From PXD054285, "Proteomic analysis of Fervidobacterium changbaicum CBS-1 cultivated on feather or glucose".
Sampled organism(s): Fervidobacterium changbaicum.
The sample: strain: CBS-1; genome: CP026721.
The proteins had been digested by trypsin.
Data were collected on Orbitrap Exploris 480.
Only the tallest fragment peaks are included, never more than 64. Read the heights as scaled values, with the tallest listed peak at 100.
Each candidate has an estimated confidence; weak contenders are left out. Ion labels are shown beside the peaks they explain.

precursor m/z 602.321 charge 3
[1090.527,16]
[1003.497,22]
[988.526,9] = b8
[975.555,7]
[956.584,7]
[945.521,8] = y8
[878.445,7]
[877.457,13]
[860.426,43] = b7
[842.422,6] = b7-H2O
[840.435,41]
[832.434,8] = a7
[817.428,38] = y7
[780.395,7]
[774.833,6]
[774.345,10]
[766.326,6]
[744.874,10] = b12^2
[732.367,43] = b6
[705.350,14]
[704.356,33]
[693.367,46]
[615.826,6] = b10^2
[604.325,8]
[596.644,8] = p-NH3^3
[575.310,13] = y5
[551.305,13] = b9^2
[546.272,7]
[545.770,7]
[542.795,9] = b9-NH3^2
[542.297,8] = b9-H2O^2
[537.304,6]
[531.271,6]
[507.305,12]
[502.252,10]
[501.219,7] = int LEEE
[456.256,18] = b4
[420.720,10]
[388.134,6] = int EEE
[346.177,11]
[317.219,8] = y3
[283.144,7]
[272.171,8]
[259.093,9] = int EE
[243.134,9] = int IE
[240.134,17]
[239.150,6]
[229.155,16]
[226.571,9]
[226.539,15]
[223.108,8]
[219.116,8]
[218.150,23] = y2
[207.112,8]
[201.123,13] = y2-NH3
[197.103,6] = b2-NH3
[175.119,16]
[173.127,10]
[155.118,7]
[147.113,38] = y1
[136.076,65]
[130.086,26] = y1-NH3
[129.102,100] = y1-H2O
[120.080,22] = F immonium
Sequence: GRIEFEQKLEEEVAK, probability 0.99
Modified residues: none
Intensity explained: 50%
Taxon: Fervidobacterium changbaicum
Precursor neutral mass: 1803.941 Da
Order not shown by the fragments: G1-E4, F5-E6